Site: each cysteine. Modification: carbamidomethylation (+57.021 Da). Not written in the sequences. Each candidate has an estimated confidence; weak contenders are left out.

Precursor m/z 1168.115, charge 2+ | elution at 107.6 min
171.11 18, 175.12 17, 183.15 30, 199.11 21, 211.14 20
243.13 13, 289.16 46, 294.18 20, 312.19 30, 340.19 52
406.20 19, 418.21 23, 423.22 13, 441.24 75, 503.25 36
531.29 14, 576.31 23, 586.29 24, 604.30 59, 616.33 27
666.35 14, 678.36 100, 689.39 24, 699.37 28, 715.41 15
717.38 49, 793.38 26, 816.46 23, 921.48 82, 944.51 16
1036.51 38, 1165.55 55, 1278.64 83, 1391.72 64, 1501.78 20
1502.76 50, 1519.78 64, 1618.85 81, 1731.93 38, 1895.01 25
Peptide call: TPIEYLVQLLEDKDFIENR
How sure: 0.99
Theoretical neutral mass: 2334.2107 Da | Explained intensity: 98% | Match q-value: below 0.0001 | Observed mass: 2334.215 Da
Peak labels: y5 678.36 | y10 1278.64 | y7 921.48 | y13 1618.85 | b4 441.24 | y12 1519.78 | y11 1391.72 | b5 604.30 | y9 1165.55 | int. PIE 340.19 | y12-NH3 1502.76 | b6 717.38 | y2 289.16 | y14 1731.93 | y8 1036.51 | int. PIEY 503.25 | b3 312.19 | int. PI-CO 183.15 | b6-H2O 699.37 | int. PIEYL 616.33 | y6 793.38 | y15 1895.01 | a6 689.39 | b5-H2O 586.29 | a5 576.31 | b7 816.46 | y3 418.21 | b2 199.11 | int. PI 211.14 | b3-H2O 294.18 | int. IEY 406.20 | a2 171.11 | y1 175.12 | b8 944.51 | int. PIEYLV 715.41 | y4 531.29 | int. IE 243.13 | b4-H2O 423.22

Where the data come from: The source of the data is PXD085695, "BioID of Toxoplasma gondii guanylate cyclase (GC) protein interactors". Species: Toxoplasma gondii RH. The study looks for proteins that interact with the Toxoplasma gondii guanylate cyclase (GC) complex using BioID proximity labeling. Tachyzoites expressing endogenously tagged GC-BirA-3HA and parental untagged tachyzoites were labeled with biotin, and biotinylated proteins were captured on streptavidin beads and identified by LC-MS/MS, with two biological replicates per line. Experimental condition: strain: RH; material: tachyzoites (purified from human foreskin fibroblasts); treatment: biotin 160 µM; time: 18 h; medium: D10 medium on human foreskin fibroblasts; extract: streptavidin pull-down of biotinylated proteins, on-bead trypsin digest. Cleavage enzyme: trypsin. Data were collected on Q Exactive.